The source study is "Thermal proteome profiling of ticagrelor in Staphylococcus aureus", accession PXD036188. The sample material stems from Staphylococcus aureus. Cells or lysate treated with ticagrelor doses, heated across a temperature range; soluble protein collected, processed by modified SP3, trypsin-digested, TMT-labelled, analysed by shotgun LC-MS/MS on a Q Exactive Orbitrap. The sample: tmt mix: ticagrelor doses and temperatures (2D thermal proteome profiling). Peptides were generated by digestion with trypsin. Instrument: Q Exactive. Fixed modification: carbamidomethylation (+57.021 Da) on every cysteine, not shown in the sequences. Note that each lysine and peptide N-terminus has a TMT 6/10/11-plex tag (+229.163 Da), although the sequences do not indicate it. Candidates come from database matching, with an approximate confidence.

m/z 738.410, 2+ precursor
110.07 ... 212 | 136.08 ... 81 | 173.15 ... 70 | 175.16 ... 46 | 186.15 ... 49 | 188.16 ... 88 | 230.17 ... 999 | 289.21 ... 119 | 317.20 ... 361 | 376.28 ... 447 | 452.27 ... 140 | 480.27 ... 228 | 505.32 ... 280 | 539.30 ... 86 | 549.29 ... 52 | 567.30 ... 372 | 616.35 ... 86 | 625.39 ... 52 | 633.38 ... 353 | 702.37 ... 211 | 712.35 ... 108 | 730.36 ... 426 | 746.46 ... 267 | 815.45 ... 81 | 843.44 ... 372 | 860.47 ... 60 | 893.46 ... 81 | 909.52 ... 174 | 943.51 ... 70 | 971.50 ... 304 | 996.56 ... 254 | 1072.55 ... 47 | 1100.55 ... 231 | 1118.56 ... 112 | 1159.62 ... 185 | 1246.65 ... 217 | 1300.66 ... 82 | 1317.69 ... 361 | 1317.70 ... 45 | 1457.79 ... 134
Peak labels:
136.08	immonium Y
230.17	cleaved tag
289.21	a1
317.20	b1
376.28	y1
452.27	a2
480.27	b2
505.32	y2
539.30	a3
549.29	b3-H2O
567.30	b3
616.35	y3-NH3
633.38	y3
702.37	a4
712.35	b4-H2O
730.36	b4
746.46	y4
815.45	a5
843.44	b5
909.52	y5
943.51	a6
971.50	b6
996.56	y6
1072.55	a7
1100.55	b7
1159.62	y7
Putative peptide: SYSYLQEK
Estimated confidence: 0.99
Mods: only the fixed ones | Formula: C62[13C]8H108N12[15N]2O20 | Backbone bonds with an ion: 7 of 7 | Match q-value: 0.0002 | From protein: Small ribosomal subunit protein bS1 (rpsA, Q99U14) | Observed mass: 1474.805 Da